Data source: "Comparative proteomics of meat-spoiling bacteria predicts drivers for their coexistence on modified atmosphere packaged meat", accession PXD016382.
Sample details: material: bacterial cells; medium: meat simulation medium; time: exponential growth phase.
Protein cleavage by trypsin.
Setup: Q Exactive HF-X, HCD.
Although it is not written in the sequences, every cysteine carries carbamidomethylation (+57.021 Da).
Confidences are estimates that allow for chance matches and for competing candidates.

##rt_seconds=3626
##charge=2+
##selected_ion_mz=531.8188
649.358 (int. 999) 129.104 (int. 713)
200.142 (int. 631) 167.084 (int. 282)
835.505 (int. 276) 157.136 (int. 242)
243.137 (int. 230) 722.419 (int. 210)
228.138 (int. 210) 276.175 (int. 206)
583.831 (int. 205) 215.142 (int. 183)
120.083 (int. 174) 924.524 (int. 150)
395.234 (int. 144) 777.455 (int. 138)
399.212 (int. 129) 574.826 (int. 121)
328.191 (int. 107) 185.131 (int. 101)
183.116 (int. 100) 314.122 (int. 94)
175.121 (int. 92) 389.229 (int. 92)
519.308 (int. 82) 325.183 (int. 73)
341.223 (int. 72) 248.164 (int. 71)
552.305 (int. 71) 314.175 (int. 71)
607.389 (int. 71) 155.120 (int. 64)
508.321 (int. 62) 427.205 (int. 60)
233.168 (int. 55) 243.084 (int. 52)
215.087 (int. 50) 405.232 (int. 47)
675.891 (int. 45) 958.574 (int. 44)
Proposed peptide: NLIDVIFTK
Match confidence: secure, 99%
Lower-ranked matches: none in contention
Molecular formula: C50H83N11O14 | Theoretical neutral mass: 1061.6121 Da | Intensity explained: 40% | Backbone bonds with an ion: 6 of 8 | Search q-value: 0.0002 | Protein: Transcriptional regulator (BTBSAS_50111, A0A1D2LMG2) | Protein positions: 159-167 | Species: Brochothrix thermosphacta | Precursor neutral mass: 1061.623 Da
Annotated peaks: immonium F = 120.08 | y1-H2O = 129.10 | a2 = 200.14 | b2 = 228.14 | y2 = 248.16 | int IDV = 328.19 | b3 = 341.22 | y3 = 395.23 | y4 = 508.32 | y5 = 607.39 | y6 = 722.42 | y7 = 835.51